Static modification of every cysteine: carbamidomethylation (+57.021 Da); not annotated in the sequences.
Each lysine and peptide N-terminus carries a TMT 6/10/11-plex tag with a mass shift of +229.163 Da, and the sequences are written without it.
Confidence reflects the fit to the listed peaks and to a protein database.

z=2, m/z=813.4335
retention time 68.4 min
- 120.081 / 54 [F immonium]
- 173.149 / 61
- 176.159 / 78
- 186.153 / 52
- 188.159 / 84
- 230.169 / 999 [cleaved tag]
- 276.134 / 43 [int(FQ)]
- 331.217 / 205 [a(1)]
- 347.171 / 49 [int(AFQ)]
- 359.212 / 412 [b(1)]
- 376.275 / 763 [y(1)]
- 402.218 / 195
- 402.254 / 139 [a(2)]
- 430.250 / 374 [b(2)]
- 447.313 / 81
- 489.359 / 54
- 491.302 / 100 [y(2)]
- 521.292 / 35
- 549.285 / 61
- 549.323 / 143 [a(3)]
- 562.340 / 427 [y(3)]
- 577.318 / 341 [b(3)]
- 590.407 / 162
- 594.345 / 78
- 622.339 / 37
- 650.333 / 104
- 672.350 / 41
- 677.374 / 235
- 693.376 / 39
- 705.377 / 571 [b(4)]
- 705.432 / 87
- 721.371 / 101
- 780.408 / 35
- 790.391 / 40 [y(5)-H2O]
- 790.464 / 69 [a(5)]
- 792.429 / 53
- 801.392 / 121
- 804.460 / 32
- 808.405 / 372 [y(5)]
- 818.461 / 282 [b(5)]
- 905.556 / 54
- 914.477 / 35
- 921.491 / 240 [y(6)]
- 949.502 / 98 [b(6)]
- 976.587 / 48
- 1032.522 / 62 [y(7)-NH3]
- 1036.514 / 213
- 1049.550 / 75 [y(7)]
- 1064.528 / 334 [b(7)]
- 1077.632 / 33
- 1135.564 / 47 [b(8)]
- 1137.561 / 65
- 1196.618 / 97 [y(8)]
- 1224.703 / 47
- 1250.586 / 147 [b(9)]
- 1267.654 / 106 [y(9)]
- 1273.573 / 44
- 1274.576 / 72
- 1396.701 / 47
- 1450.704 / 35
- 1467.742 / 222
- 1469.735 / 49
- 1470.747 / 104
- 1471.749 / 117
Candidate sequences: {"EAFQLMDADK": "99%"}
Calculated monoisotopic mass: 1624.8536 Da; Intensity explained: 69%; Order not shown by the fragments: none

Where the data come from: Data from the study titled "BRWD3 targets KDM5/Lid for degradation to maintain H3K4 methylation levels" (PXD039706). The analysed material came from Drosophila melanogaster. The sample: material: embryos; time: 18-24 h after egg laying; extract: anti-HA immunoprecipitation; mixed conditions: BRWD3-HA IP and Oregon-R control IP, 3 replicates each. enzyme=trypsin. Recorded with HCD fragmentation (instrument: Orbitrap Fusion).